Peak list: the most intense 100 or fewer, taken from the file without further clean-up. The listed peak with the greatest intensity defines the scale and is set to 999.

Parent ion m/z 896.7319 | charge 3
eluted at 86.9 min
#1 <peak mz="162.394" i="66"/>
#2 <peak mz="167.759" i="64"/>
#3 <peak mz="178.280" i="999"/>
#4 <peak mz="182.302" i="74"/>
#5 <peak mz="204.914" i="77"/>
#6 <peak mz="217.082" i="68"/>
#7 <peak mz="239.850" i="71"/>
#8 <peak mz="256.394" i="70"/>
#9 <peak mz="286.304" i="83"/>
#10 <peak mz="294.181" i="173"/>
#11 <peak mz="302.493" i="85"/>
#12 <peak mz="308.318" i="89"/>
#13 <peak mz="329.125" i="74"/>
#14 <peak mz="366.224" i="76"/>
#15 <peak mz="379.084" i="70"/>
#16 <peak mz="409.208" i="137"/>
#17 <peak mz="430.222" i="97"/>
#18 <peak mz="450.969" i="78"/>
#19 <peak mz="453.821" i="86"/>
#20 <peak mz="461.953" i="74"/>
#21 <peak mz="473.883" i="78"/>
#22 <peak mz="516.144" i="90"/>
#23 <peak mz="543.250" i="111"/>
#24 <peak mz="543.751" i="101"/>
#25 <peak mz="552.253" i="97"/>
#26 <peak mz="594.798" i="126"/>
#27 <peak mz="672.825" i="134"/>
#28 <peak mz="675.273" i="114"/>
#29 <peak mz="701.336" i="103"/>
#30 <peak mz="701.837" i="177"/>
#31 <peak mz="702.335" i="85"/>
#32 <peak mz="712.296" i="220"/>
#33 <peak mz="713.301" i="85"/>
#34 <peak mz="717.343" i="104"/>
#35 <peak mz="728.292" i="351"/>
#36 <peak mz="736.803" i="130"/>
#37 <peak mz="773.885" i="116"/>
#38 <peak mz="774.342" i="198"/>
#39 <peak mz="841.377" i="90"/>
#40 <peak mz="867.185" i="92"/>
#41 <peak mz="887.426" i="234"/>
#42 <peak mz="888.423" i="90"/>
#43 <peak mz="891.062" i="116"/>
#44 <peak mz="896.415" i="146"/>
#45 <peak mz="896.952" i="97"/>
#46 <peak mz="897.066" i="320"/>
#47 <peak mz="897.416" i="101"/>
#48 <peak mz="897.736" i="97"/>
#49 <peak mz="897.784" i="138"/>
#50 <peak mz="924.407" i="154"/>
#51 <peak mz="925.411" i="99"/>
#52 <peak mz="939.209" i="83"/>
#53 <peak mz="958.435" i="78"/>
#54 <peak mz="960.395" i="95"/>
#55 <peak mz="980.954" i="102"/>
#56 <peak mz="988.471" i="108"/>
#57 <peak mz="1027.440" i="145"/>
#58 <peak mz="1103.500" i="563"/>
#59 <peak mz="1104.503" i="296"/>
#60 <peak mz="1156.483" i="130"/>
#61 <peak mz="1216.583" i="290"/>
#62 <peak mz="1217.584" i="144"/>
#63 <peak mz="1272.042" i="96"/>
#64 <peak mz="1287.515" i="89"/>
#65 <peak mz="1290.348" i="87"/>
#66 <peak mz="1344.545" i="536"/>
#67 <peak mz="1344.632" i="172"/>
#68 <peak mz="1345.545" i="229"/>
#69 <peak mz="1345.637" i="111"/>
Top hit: SGEHYTVLTDIQGMEDALGDM[Oxidation]DFK 99%
Modified residues: oxidation on M21
Molecular formula: C114H174N28O43S2
Calculated monoisotopic mass: 2687.1731 Da
Precursor error: +0.3 ppm
Cleavages seen: 14 of 23
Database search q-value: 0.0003
Source protein: Polyribonucleotide nucleotidyltransferase (pnp, P50849)
Order not fixed by the main ion series: S1-T6, D16-A17, G19-M21, F23-K24
Assigned peaks:
- 1103.500: b10
- 1344.545: y12
- 728.292: y6
- 1104.503: b10 iso1
- 1216.583: b11
- 887.426: b8
- 1345.545: y12 iso1
- 774.342: b7
- 701.837: b13(2+) iso1
- 294.181: y2
- 1344.632: b12
- 924.407: b17(2+)
- 1027.440: y9
- 1217.584: b11 iso1
- 409.208: y3
- 672.825: b12(2+)
- 736.803: y13(2+)
- 1156.483: y10
- 891.062: precursor-NH3(3+)
- 675.273: b6
- 1345.637: b12 iso1
- 543.250: b10-H2O(2+)
- 988.471: b9
- 701.336: b13(2+)
- 980.954: b18(2+)
- 543.751: b10-H2O(2+) iso1
- 552.253: b10(2+)
- 841.377: y7
- 888.423: b8 iso1
- 1287.515: y11
- 702.335: b13(2+) iso2
- 217.082: int(TD)

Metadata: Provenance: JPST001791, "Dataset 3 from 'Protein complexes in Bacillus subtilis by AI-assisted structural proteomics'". organism=Bacillus subtilis subsp. subtilis str. 168. Sample details: strain: 168; material: cells, soluble proteome; treatment: in-cell crosslinking with DSSO; extract: crosslinked peptides enriched by cation exchange and size exclusion chromatography. The peptides come from proteins digested with trypsin. The measurements were made on Orbitrap Fusion Lumos.